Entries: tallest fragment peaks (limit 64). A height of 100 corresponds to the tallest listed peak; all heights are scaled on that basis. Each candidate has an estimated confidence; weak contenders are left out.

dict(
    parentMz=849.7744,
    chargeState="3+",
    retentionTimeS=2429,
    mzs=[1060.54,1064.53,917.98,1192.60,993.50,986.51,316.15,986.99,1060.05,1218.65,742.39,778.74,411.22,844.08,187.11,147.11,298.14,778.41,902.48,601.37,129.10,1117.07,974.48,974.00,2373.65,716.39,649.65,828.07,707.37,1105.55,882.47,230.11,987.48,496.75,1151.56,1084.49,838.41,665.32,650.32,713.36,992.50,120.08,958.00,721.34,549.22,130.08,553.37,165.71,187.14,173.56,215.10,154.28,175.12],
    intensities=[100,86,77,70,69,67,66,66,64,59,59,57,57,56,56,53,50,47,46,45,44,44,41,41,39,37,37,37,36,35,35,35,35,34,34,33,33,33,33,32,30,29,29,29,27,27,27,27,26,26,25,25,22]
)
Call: DVTIFHAHAILHQANYDVGQAVK, probability 0.99
Mods: none | Theoretical neutral mass: 2546.3030 Da | Precursor mass error: -0.6 ppm | Explained intensity: 63% | Cleavages seen: 15 of 22 | Source protein: DIOX_N domain-containing protein (lin-40, O61907) | Position in protein: 423-445 | Measured neutral mass: 2546.301 Da | Order taken from the database: D1-V2, H8-A9, N15-Y16, V18-A21
Peak annotations:
* 120.08 = imm(F)
* 129.10 = y1-H2O
* 130.08 = y1-NH3
* 147.11 = y1
* 187.11 = a2
* 215.10 = b2
* 298.14 = b3-H2O
* 316.15 = b3
* 411.22 = b4-H2O
* 496.75 = b9(2+)
* 601.37 = y6
* 665.32 = y12(2+)
* 713.36 = b6
* 716.39 = y7
* 742.39 = b13(2+)
* 778.41 = y14(2+)
* 882.47 = y16(2+)
* 917.98 = y17(2+)
* 974.00 = b17(2+)
* 974.48 = b9-H2O
* 986.51 = y18(2+)
* 992.50 = b9
* 993.50 = y9
* 1060.05 = y19(2+)
* 1060.54 = y19(2+) iso1
* 1064.53 = y10
* 1151.56 = b21(2+)
* 1192.60 = y11
* 1218.65 = b11

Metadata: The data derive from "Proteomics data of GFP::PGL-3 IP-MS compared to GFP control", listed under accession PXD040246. The sample under study is from Caenorhabditis elegans. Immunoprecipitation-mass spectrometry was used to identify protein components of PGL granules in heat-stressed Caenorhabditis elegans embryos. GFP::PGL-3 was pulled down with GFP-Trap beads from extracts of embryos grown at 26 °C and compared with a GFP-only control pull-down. Peptides were produced with trypsin as the protease. These are HCD spectra acquired on Orbitrap Exploris 480.